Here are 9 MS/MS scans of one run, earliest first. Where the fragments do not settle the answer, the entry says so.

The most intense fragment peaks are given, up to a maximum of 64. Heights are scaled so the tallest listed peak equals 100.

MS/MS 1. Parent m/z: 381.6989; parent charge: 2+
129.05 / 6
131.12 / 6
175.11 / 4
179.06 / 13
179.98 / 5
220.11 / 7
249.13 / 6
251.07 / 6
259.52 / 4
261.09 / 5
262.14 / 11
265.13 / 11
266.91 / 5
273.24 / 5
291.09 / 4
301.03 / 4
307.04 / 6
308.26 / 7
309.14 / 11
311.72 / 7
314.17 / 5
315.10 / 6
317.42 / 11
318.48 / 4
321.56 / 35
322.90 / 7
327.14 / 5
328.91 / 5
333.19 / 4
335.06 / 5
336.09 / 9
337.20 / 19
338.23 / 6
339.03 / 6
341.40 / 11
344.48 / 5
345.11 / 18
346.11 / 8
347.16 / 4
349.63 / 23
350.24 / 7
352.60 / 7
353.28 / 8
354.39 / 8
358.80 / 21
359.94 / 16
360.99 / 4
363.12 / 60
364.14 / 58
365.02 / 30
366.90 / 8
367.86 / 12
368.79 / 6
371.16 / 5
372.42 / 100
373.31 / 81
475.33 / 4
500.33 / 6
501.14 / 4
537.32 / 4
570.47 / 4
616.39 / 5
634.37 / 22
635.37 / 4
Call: none found

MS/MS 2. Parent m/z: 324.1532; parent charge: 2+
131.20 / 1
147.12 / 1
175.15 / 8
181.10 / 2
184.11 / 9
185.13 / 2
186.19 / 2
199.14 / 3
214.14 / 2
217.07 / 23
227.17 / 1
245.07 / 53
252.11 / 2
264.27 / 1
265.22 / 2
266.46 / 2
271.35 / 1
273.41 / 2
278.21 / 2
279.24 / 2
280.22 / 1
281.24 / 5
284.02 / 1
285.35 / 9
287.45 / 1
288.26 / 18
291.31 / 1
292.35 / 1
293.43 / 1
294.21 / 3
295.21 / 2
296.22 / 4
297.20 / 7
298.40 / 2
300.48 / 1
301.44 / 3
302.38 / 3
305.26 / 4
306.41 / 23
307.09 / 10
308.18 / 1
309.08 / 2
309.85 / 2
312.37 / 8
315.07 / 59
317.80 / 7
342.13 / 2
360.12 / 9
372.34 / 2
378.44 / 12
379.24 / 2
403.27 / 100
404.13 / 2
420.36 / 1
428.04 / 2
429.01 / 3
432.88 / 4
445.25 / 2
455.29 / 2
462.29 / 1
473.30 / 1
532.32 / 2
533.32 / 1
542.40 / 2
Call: no reliable match

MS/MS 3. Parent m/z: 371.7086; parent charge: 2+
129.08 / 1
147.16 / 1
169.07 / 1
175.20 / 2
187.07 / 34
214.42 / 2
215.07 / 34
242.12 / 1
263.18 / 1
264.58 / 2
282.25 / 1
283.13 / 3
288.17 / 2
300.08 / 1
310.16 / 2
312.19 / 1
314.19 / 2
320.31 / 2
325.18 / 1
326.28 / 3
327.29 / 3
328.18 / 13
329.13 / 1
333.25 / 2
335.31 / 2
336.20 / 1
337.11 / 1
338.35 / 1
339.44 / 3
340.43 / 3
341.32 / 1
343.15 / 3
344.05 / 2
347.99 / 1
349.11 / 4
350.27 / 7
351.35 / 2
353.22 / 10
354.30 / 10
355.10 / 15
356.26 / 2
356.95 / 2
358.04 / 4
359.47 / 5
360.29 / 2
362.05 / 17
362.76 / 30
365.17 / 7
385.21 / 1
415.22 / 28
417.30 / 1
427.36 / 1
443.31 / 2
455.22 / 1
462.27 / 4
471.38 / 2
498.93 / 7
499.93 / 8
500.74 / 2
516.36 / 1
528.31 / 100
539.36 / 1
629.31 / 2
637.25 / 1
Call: DVIGPGGK
P(correct): 0.90
Source protein: Polyribonucleotide nucleotidyltransferase (pnp, Q18BI4)
Location: 569-576
Order taken from the database: D1-V2, G4-K8
Assigned peaks: a2 (187.07); b2 (215.07); b3 (328.18); prec-H2O++ (362.76); y5 (415.22); y6 (528.31)

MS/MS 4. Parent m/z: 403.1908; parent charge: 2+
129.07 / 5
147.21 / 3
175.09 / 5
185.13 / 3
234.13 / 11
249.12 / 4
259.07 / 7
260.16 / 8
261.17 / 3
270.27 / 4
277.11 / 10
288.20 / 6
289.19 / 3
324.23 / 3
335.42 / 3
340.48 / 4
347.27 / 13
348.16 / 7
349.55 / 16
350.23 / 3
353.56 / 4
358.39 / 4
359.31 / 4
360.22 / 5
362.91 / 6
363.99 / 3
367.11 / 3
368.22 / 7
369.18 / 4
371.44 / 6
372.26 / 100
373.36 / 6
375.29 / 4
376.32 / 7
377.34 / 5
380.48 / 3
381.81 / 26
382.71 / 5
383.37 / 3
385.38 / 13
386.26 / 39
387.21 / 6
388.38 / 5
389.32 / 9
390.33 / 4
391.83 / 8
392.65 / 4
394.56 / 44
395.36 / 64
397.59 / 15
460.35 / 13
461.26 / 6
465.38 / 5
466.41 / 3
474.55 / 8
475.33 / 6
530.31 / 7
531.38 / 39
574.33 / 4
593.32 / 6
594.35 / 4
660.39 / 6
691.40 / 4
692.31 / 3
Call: no confident match

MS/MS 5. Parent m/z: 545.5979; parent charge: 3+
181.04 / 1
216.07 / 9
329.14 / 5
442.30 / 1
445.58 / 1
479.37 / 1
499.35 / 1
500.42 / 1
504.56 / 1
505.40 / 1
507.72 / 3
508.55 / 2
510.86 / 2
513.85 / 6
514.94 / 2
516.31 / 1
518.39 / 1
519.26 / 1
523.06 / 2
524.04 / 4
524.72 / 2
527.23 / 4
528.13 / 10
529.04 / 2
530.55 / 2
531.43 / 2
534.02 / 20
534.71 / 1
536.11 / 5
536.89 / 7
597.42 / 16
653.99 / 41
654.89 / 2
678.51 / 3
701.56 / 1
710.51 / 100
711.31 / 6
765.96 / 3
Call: SQLLDNM[+15.9949]DLERER
P(correct): 0.75
Competing matches: other (0.25)
Assigned peaks: b2 (216.07); b3 (329.14); b9++ (524.04); y9++ (597.42); y10++ (653.99); y11++ (710.51)

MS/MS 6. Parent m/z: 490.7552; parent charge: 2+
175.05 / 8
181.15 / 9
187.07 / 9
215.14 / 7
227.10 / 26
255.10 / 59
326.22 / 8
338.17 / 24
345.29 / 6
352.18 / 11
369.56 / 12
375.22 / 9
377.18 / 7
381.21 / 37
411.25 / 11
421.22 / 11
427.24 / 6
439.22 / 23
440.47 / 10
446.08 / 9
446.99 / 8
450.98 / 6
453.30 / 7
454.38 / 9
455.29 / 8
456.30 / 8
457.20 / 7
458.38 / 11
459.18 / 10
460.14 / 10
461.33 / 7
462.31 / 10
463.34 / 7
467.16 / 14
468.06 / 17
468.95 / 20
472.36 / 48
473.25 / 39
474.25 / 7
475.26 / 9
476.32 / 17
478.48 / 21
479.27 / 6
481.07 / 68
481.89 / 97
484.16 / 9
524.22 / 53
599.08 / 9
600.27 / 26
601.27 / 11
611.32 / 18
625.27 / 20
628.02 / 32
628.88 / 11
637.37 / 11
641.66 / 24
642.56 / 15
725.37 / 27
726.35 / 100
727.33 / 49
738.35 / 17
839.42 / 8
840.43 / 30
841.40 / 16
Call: EITLGEYR
P(correct): 0.95
Source protein: Selenocysteine-specific elongation factor (selB, Q182I0)
Location: 587-594
Order taken from the database: E1-I2
Assigned peaks: y1 (175.05); a2 (215.14); b3-H2O (326.22); y2 (338.17); b4-H2O (439.22); y3 (467.16); prec-H2O++ (481.89); y4 (524.22); b6-H2O (625.27); y5 (637.37); y6 (738.35)

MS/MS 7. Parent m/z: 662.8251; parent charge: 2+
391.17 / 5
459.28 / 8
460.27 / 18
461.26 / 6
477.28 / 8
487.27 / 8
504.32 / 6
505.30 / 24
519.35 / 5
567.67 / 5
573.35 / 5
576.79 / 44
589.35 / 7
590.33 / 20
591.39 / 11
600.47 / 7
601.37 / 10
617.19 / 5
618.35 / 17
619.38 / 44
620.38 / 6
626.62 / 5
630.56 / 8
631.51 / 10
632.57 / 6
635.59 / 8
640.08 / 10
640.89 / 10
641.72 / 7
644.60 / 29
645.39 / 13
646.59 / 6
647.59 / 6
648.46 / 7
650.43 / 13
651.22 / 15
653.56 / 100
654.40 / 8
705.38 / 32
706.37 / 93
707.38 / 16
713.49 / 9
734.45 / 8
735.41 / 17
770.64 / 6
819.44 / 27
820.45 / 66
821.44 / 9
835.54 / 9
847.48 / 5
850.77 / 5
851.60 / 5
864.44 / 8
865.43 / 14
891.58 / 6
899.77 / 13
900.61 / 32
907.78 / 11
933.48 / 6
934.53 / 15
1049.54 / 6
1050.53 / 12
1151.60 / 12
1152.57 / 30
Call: none found

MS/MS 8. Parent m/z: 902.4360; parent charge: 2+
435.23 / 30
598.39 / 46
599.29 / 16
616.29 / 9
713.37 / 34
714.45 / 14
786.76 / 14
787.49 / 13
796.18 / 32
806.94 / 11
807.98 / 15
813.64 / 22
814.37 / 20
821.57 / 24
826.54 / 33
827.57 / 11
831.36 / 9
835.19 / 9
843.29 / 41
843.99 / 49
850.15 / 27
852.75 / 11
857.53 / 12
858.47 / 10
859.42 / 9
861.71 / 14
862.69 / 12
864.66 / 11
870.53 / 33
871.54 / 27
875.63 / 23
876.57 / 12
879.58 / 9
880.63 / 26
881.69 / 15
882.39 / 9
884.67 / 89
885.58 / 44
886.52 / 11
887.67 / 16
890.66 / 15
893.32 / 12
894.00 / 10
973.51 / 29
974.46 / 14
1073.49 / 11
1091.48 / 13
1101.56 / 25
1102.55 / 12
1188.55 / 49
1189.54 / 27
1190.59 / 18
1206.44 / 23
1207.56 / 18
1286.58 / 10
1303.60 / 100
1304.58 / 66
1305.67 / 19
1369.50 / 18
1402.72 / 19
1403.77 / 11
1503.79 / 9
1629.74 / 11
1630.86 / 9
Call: VNSTVDSQM[+15.9949]LDYFLR
P(correct): 0.99
Source protein: Glutamine--tRNA ligase (glnS, Q188C8)
Location: 317-331
Order taken from the database: V1-N2, F13-L14
Assigned peaks: y3 (435.23); y4 (598.39); b6 (616.29); y5 (713.37); y5 M+1 (714.45); y13++ (796.18); b8-NH3 (814.37); y6 (826.54); y6 M+1 (827.57); b8 (831.36); prec-H2O++ (893.32); y7 (973.51); y7 M+1 (974.46); b10-H2O (1073.49); b10 (1091.48); y8 (1101.56); y8 M+1 (1102.55); y9 (1188.55); b11 (1206.44); b11 M+1 (1207.56); y10-NH3 (1286.58); y10 (1303.60); y10 M+1 (1304.58); b12 (1369.50); y11 (1402.72); y11 M+1 (1403.77); y12 (1503.79); b14 (1629.74); b14 M+1 (1630.86)

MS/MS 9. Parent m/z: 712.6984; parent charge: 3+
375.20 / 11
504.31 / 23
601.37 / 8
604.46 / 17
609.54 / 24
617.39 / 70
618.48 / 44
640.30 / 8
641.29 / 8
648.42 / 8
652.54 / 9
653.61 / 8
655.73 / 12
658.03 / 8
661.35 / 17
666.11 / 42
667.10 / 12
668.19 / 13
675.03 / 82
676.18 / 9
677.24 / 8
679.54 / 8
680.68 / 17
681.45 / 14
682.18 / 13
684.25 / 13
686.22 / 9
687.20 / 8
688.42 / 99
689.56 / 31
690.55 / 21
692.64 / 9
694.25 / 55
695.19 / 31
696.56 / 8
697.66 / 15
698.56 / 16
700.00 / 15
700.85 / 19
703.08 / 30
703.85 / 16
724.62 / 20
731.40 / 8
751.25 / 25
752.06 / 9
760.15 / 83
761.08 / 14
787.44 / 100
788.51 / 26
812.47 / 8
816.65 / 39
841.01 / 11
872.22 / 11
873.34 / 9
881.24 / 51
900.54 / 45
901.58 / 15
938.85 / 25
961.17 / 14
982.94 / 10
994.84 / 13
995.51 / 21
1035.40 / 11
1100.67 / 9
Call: no peptide assigned

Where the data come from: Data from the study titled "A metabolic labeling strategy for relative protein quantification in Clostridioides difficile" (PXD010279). Sample source (organism): Clostridioides difficile 630. Experimental condition: strain: 630Δerm; material: cells; extract: cytosolic protein fraction; medium: brain heart infusion (BHI) complex medium; time: early stationary phase; internal standard: 15N-labelled cells grown on 15N-CDCM. Enzyme used for proteolysis: trypsin. Instrument: LTQ Orbitrap Velos, CID. The fragment scans are low resolution (about ±0.5 m/z).